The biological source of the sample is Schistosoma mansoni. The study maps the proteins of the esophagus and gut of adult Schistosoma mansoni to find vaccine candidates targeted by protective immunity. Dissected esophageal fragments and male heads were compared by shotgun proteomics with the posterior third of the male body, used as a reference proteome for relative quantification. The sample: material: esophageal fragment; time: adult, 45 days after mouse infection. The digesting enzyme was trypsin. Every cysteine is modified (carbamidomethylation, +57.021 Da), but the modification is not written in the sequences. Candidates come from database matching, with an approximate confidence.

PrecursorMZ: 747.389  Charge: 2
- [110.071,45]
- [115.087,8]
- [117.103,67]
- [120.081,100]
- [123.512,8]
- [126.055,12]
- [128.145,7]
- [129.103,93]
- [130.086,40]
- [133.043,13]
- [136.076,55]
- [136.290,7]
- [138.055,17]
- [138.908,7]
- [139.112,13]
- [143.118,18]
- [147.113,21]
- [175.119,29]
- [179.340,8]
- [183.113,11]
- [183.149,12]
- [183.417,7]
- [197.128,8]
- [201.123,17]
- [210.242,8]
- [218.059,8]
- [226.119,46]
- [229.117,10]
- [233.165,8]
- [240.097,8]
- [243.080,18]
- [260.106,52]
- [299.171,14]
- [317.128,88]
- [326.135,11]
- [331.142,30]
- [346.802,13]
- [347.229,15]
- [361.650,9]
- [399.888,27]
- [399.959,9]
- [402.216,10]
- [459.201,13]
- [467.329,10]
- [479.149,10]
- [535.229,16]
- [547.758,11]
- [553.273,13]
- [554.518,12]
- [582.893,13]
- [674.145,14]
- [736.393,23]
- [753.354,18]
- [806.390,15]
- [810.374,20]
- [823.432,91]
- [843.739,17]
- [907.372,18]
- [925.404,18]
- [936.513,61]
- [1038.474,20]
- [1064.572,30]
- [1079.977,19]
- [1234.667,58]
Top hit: VCGLQISNQFSIK [high, 90%]
Mods: only the fixed ones | Calculated monoisotopic mass: 1492.7708 Da | Bond coverage: 8 of 12 | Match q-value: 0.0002 | Source protein: Sortilin (A0A3Q0KU73) | Observed mass: 1492.763 Da | Residues the ladder does not order: V1-C2, N8-F10, S11-I12
Assignments: 120.08 imm F; 129.10 y1-H2O; 130.09 y1-NH3; 133.04 imm C(cam); 147.11 y1; 260.11 b2; 299.17 int. GLQ; 317.13 b3; 331.14 int. CGL; 347.23 y3; 459.20 int. CGLQ; 736.39 y6; 823.43 y7; 936.51 y8; 1064.57 y9; 1234.67 y11